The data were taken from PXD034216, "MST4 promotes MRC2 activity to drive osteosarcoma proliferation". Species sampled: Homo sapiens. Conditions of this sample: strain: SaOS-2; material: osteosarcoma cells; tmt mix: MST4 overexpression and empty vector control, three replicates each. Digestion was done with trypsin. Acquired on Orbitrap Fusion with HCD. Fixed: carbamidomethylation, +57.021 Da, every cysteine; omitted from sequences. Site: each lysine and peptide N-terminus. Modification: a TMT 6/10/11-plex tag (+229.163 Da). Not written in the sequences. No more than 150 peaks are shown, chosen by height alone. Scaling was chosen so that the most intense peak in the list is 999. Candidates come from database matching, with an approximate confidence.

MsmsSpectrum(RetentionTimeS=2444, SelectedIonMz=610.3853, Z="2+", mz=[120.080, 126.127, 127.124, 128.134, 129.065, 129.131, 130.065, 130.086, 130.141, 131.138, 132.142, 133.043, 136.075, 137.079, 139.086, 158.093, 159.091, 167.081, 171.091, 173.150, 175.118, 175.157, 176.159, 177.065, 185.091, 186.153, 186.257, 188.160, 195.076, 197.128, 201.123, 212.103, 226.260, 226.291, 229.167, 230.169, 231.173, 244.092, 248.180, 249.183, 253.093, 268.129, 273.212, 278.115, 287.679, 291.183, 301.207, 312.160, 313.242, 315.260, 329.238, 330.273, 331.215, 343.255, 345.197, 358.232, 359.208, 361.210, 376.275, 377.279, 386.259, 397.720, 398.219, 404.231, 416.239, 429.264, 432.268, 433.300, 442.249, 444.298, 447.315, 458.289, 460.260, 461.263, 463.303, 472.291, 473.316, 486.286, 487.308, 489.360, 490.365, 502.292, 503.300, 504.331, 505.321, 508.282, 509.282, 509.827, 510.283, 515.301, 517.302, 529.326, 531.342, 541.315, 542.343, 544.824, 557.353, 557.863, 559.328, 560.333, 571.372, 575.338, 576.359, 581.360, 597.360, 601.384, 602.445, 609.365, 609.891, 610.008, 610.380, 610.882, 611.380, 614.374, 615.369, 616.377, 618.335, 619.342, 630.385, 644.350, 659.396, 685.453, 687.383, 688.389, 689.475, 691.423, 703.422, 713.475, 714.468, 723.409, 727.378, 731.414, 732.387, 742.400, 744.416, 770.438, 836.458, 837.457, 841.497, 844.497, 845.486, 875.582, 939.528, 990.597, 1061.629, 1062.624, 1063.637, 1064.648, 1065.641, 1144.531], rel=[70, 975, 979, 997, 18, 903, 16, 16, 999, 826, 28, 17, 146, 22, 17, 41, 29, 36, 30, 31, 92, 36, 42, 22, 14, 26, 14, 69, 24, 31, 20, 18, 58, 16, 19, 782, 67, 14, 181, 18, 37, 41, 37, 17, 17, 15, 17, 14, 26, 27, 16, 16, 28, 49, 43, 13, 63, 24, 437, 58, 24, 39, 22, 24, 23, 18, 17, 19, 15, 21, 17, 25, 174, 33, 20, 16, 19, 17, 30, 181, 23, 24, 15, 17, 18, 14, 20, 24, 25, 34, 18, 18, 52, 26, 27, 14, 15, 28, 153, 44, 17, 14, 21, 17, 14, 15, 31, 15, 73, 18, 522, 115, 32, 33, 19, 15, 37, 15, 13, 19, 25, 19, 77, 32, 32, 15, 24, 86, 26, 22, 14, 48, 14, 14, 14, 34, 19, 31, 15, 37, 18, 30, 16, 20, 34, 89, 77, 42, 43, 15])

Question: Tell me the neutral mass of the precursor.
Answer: 1218.756 Da. Working: subtract the proton mass 1.00728 from the m/z, then multiply by 2.

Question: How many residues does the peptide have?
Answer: A total of 7 residues.

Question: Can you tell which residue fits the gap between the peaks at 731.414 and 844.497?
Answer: The interval measures 113.083 and matches leucine or isoleucine (L/I), residue mass 113.084.

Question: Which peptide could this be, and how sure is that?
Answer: DSVSLLK [90%]

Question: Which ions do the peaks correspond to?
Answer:
ion	m/z
reporter ion	130.141
reporter ion	128.134
reporter ion	127.124
reporter ion	126.127
reporter ion	129.131
reporter ion	131.138
whole tag	230.169
y1	376.275
y2	489.360
whole tag M+1	231.173
y1 M+1	377.279
b5	731.414
b1	345.197
b6	844.497
b4	618.335
y4	689.475
y3	602.445
y6	875.582
reporter ion M+1	132.142
a5	703.422
a2	404.231
y5-NH3++	386.259
y2 M+1	490.365
b4 M+1	619.342
prec-H2O++	601.384